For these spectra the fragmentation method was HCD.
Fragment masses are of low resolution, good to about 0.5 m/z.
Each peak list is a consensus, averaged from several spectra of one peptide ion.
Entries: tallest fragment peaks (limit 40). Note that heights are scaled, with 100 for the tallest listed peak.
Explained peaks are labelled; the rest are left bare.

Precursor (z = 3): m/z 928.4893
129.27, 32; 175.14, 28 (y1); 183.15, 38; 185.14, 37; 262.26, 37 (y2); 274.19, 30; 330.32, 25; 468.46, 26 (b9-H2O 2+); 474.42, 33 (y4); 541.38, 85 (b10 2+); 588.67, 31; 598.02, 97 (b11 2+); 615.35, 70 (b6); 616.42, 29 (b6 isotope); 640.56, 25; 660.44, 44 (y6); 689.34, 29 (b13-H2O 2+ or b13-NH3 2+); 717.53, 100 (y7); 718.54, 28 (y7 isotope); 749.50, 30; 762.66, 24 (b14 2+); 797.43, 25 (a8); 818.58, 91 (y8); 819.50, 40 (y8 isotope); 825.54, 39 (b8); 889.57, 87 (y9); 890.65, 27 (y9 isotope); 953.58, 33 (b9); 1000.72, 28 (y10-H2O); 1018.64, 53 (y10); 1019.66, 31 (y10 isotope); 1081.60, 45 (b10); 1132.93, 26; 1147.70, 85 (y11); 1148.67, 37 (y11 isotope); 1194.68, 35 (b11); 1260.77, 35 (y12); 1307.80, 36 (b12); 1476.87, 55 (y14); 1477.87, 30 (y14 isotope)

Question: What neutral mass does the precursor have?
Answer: The m/z less the proton mass (1.00728), all multiplied by 3, is 2782.446 Da.

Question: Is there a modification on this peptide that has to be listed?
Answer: None to report.

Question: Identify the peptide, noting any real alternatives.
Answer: NRADGTPIQQLISELEEATGSVLVSR, probability 0.99

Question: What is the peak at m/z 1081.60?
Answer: Peak m/z 1081.60 -> b10: the first 10 residues (NRADGTPIQQ), charge 1+.

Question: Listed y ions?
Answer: y1, y2, y4, y6, y7, y8, y9, y10, y11, y12 and y14.

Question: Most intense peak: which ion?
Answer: The m/z 717.53 peak is y7, meaning the last 7 residues (GSVLVSR), charge 1+.

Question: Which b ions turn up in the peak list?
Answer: b6, b8, b9, b10, b11, b12 and b14.